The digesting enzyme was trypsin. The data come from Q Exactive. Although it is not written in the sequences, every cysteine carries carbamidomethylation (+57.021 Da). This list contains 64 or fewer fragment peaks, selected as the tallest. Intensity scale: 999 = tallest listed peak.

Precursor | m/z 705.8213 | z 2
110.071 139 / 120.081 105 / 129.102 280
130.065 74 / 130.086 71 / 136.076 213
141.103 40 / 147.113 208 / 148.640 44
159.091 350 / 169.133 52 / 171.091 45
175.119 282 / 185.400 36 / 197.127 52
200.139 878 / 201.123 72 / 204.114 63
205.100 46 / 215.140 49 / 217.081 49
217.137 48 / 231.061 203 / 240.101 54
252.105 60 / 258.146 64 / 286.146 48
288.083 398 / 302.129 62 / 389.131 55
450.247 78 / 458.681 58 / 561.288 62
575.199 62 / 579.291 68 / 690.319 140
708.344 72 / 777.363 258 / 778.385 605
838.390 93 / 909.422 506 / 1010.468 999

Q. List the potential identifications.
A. DDGLTMAQEFQR (confidence 99%)

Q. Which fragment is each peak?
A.
- 120.081: Imm-F
- 175.119: y1
- 197.127: int(LT-H2O)
- 215.140: int(LT)
- 231.061: b2
- 288.083: b3
- 450.247: y3
- 579.291: y4
- 690.319: y5-NH3
- 778.385: y6
- 909.422: y7
- 1010.468: y8

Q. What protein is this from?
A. Uncharacterized protein LOC408643 isoform X1 (408643, A0A7M7R4Q1), residues 252 to 263; number of other genes with the same peptide: 1.